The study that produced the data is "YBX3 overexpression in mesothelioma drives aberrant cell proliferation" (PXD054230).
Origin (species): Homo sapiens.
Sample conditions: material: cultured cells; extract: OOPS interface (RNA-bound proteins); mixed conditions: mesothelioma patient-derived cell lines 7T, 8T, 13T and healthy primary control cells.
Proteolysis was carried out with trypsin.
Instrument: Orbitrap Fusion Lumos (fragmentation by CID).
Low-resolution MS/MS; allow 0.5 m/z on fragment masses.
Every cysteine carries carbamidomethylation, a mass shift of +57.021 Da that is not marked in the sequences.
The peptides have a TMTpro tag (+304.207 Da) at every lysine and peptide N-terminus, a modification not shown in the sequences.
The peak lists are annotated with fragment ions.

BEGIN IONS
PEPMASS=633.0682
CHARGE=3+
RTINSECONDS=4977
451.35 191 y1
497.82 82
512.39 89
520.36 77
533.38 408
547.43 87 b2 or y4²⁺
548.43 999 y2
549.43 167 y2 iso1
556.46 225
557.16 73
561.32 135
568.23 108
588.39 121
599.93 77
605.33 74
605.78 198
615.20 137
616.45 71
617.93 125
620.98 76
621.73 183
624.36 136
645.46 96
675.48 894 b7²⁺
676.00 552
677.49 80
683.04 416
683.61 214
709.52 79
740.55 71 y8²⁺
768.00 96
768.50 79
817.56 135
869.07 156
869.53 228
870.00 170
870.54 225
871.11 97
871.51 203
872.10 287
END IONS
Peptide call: LEAEGKIPK, probability 0.80
Neutral mass: 1896.183 Da